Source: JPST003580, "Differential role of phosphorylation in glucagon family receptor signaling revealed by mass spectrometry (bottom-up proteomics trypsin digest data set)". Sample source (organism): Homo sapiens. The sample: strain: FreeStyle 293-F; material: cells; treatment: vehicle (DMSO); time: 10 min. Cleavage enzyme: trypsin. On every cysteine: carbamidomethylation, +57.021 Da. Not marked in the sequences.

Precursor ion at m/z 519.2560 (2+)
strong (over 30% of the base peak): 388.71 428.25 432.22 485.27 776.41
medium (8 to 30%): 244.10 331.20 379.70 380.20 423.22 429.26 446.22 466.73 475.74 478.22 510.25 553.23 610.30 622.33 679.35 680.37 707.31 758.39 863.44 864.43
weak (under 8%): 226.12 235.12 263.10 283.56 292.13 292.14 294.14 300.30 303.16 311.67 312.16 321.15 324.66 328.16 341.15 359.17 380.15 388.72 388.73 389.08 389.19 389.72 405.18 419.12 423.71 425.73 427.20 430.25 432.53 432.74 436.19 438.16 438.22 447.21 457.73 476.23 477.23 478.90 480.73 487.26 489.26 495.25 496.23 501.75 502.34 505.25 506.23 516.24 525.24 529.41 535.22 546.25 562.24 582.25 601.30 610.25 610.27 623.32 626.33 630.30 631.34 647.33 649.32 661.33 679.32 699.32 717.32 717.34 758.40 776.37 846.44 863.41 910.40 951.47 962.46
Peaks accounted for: 331.20 y3 | 428.25 y4 | 485.27 y5 | 622.33 y6 | 311.67 y6++ | 679.35 y7 | 776.41 y8 | 388.71 y8++ | 863.44 y9 | 432.22 y9++ | 475.74 y10++ | 553.23 b6 | 610.27 b7 | 707.31 b8 | 661.33 y7-H2O | 758.40 y8-H2O | 379.70 y8-H2O++ | 380.20 y8-NH3++ | 423.22 y9-H2O++ | 423.71 y9-NH3++ | 466.73 y10-H2O++ | 244.10 b3-H2O | 341.15 b4-H2O | 535.22 b6-H2O | 525.24 a6 | 679.32 a8 | 510.25 precursor-H2O++ | 292.14 internal PGH | 446.22 internal PGHGP
Ranking:
- SSSPGHGPPSK (prob. 0.99)
PTMs: none
Calculated monoisotopic mass: 1036.4938 Da
Error: +3.5 ppm
Bond coverage: 8 of 10
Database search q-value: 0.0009
From protein: Glucagon receptor (GCGR, P47871)
Location: 436-446
Precursor neutral mass: 1036.497 Da
Termini: one end was not made by the enzyme
Order not shown by the fragments: P9-K11